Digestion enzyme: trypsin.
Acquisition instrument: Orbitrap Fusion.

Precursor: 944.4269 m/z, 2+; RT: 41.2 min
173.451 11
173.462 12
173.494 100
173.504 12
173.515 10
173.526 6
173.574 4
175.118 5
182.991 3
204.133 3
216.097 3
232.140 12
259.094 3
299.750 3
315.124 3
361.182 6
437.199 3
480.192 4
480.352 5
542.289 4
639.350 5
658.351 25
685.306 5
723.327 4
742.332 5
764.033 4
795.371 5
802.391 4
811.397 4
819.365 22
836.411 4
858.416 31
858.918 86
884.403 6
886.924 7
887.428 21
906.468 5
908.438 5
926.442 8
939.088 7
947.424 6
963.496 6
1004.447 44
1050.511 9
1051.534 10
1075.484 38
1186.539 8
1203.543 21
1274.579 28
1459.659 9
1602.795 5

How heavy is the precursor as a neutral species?
By the relation M = (m/z − 1.00728) × 2, M is 1886.839 Da.

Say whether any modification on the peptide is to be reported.
Yes, namely carboxymethylation on C12.

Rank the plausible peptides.
1. GLEEGQAQAGQC[Carboxymethyl]PSLEGR (almost certain)

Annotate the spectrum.
y1 = 175.118, y2 = 232.140, y3 = 361.182, y6 = 658.351, b8-18 = 795.371, y7 = 819.365, b9 = 884.403, y8 = 947.424, y9 = 1004.447, y10 = 1075.484, y11 = 1203.543, y12 = 1274.579, y14 = 1459.659

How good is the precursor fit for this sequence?
Theoretical m/z 944.4287; mass error -1.9 ppm.

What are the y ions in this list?
y1, y2, y3, y6, y7, y8, y9, y10, y11, y12 and y14.

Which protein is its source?
EMILIN-1 (EMILIN1, A0A8D1N8G0), residues 988 to 1005 (shared; other genes: 3).

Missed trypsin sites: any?
No missed sites.